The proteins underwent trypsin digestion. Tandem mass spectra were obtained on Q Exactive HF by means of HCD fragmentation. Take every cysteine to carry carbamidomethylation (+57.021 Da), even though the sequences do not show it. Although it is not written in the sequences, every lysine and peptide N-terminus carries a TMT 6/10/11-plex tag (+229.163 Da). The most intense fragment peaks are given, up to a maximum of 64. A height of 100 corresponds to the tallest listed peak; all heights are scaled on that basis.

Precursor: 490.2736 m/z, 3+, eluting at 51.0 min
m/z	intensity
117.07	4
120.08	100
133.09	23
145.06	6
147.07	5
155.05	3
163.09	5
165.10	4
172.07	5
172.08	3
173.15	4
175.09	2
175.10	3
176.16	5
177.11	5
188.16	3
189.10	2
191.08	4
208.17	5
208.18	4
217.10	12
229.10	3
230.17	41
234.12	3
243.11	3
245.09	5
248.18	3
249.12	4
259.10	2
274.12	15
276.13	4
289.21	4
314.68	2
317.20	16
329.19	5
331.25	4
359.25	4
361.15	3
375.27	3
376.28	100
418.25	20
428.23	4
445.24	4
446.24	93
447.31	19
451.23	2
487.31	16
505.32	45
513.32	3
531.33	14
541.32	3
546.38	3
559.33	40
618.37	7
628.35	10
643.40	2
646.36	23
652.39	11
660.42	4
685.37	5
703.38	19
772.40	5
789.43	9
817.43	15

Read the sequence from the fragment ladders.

The precursor, m/z 490.2736 with charge state 3+, has neutral mass 1467.799 Da.

Take water plus a proton (19.018) as the start and read the y series from the C-terminus:
y1 376.28: +357.26 = K(+229.16)
y2 505.32: +129.04 = E
y3 652.39: +147.07 = F
Gap between the last y ion and the whole peptide (MH+): 816.42 = unidentified residues

b ladder from the N-terminus, baseline proton = 1.007:
b1 317.20: +316.19 = S with the terminal +229.16
b2 446.24: +129.04 = E
b3 559.33: +113.09 = L/I
b4 646.36: +87.03 = S
b5 703.38: +57.02 = G
b6 817.43: +114.05 = N
From the last b ion up to MH+ less water: 633.37 = unidentified residues

The peptide that matches is SELSGNFEK, with a calculated mass of 1467.798 Da. The mass differences alone cannot distinguish L from I.

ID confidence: 0.99
Assigned peaks: 117.07 (int. SG-CO); 120.08 (immonium F); 145.06 (int. SG); 172.07 (int. GN); 230.17 (intact tag); 259.10 (int. SGN); 289.21 (a1); 317.20 (b1); 359.25 (y1-NH3); 376.28 (y1); 418.25 (a2); 428.23 (b2-H2O); 446.24 (b2); 487.31 (y2-H2O); 505.32 (y2); 531.33 (a3); 541.32 (b3-H2O); 559.33 (b3); 618.37 (a4); 628.35 (b4-H2O); 646.36 (b4); 652.39 (y3); 685.37 (b5-H2O); 703.38 (b5); 789.43 (a6); 817.43 (b6)